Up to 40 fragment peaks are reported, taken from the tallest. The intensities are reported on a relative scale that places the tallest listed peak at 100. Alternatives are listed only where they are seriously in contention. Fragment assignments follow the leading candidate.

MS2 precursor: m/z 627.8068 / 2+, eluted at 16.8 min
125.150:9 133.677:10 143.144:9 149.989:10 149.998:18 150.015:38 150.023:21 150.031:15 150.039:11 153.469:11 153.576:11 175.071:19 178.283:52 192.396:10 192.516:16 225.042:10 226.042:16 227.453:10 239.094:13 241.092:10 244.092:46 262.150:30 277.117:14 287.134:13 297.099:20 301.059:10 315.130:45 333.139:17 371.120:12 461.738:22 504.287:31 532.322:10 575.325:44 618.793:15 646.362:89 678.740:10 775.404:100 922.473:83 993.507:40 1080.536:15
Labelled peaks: 262.150: y2 +SR, 504.287: y3 +K(+114.04), 575.325: y4 +A, 646.362: y5 +A, 775.404: y6 +E, 922.473: y7 +F, 461.738: y7++, 993.507: y8 +A, 1080.536: y9 +S, 175.071: b2 +SS, 333.139: b4 +SA, 244.092: b3-H2O, 315.130: b4-H2O, 277.117: FE internal
Plausible peptides:
  SSSAFEAAK(+114.04)SR [99%]
Modifications: a diglycine remnant of ubiquitin on K9 | Elemental formula: C51H83N17O20 | Calculated monoisotopic mass: 1253.6000 Da | Explained intensity: 60% | Cleavages seen: 8 of 10 | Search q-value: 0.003 | Protein match: NEDD4-like E3 ubiquitin-protein ligase WWP1 (WWP1, Q9H0M0) | Position in protein: 320-330 | Species: Homo sapiens | Measured neutral mass: 1253.599 Da

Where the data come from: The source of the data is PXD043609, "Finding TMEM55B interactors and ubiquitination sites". Taxonomy: Homo sapiens. Conditions of this sample: strain: U2OS; material: cells; genotype: overexpression of TMEM55B-GFP; extract: GFP immunoprecipitation, gel bands. Enzyme used for proteolysis: trypsin. Precursors were fragmented using HCD; instrument: Orbitrap Fusion Lumos.